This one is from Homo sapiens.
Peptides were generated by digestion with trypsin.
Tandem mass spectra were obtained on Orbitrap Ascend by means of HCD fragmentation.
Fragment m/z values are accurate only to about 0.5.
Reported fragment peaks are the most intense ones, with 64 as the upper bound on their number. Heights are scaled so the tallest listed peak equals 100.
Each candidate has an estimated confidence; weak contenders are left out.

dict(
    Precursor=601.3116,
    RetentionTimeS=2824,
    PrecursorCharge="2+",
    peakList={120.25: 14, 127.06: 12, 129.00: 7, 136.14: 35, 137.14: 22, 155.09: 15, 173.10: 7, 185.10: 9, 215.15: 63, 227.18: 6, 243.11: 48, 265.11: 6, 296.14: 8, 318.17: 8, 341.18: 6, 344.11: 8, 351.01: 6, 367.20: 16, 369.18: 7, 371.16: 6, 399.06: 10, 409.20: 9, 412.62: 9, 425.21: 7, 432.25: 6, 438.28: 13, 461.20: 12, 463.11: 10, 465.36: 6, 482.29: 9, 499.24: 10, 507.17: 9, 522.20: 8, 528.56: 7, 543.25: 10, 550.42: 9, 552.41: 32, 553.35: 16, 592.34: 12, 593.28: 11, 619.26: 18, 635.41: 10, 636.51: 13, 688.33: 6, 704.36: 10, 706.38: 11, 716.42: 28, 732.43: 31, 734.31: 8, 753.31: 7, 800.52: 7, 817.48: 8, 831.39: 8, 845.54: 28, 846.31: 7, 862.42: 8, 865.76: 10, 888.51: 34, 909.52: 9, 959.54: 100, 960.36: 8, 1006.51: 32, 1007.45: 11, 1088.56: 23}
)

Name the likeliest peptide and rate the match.
* LEAGDYADLVK[+8.0142] [0.99]

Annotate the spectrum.
155.09 y1 +K[+8.0142]
367.20 y3 +LV
482.29 y4 +D
553.35 y5 +A
716.42 y6 +Y
831.39 y7 +D
888.51 y8 +G
959.54 y9 +A
1088.56 y10 +E
243.11 b2 +LE
371.16 b4 +AG
465.36 y4-NH3
296.14 b3-H2O
817.48 b8-H2O
215.15 a2
592.34 prec-H2O^2
136.14 imm. Y
960.36 y9 iso1

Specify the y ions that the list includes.
y1, y3, y4, y5, y6, y7, y8, y9 and y10.